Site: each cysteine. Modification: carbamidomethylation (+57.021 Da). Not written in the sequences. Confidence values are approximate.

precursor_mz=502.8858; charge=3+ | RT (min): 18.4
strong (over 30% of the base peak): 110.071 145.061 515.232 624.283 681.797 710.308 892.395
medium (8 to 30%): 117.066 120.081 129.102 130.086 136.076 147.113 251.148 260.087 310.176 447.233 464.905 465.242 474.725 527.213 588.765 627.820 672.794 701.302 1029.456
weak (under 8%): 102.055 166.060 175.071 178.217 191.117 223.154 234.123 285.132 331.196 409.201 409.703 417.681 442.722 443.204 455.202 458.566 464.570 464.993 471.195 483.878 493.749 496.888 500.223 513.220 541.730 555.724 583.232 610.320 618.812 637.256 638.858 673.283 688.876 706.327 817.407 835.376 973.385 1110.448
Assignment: SGDAFHGEQMHYK
Estimated probability: 99%
Theoretical neutral mass: 1505.6358 Da; Matched intensity: 73%; Bond coverage: 11 of 12; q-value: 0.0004; Observed mass: 1505.636 Da; Specificity: one end was not made by the enzyme; Order not fixed by the main ion series: Q9-M10
Ion assignments:
ion	m/z
y12++	710.308
y11++	681.797
y8++	515.232
y7	892.395
imm H	110.071
y10++	624.283
b2	145.061
a2	117.066
y2	310.176
y1-H2O	129.102
y9++	588.765
imm F	120.081
imm Y	136.076
y12-H2O++	701.302
y1	147.113
b3	260.087
y8	1029.456
y3	447.233
y1-NH3	130.086
y11-H2O++	672.794
int(FH)	285.132
y5	706.327
y6	835.376
y11-NH3++	673.283
imm E	102.055
int(DAFH)	471.195

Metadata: Conditions of this sample: run type: standard; material: synthetic tryptic peptide pool. Mass spectrometer Orbitrap Fusion ETD, fragmentation HCD. No biological sample was used; the peptides were synthesised.